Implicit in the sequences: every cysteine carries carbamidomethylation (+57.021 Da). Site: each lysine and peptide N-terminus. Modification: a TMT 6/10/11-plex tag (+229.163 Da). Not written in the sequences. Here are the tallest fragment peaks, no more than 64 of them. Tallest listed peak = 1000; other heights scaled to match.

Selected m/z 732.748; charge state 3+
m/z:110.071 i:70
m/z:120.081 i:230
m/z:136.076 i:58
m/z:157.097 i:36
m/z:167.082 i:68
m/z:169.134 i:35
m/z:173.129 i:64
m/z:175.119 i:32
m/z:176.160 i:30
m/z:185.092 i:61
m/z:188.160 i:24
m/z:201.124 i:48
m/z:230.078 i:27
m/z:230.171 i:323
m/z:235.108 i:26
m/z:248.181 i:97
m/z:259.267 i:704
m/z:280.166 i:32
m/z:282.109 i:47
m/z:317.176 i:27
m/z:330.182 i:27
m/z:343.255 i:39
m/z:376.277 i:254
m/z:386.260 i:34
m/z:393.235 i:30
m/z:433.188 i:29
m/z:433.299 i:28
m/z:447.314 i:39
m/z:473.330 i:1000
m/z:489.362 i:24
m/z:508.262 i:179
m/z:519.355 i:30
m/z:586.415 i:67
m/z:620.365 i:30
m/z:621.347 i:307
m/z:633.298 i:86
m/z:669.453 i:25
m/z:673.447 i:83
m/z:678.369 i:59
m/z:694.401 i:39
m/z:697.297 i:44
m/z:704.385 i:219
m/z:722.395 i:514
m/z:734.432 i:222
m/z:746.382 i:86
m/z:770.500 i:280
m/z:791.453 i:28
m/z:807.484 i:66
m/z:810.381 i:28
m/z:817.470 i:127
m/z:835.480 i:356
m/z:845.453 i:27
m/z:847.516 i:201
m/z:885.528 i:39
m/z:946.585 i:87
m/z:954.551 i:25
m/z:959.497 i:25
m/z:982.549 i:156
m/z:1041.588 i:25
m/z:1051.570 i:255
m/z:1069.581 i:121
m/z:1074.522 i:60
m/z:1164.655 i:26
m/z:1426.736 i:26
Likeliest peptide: YDLTIFSIEDPSLPK, probability 99%
PTMs: only the fixed ones | Formula: C97[13C]8H164N18[15N]2O30 | Monoisotopic mass: 2195.2131 Da | Bonds covered: 13 of 14 | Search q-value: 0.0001 | Protein: Putative glycosyltransferase YtcC (ytcC, O34413) | Location: 36-50 | Species: Bacillus subtilis | Measured neutral mass: 2195.222 Da
Matched peaks:
- 120.081: immonium F
- 136.076: immonium Y
- 157.097: PS-CO internal
- 167.082: PS-H2O internal
- 173.129: SI-CO internal
- 185.092: PS internal
- 201.124: SI internal
- 230.171: tag ion
- 235.108: FS internal
- 376.277: y(1)
- 393.235: b(1)
- 473.330: y(2)
- 508.262: b(2)
- 586.415: y(3)
- 621.347: b(3)
- 673.447: y(4)
- 694.401: a(4)
- 704.385: b(4)-H2O
- 722.395: b(4)
- 770.500: y(5)
- 807.484: a(5)
- 817.470: b(5)-H2O
- 835.480: b(5)
- 885.528: y(6)
- 954.551: a(6)
- 982.549: b(6)
- 1041.588: a(7)
- 1051.570: b(7)-H2O
- 1069.581: b(7)
- 1164.655: b(8)-H2O
- 1426.736: b(10)

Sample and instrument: Species sampled: Bacillus subtilis PY79. Sample details: strain: PY79; material: mature spores; extract: high pH reversed-phase peptide fraction; fraction: 5. Enzymatic digestion was performed using trypsin. Analysis was carried out on Orbitrap Fusion.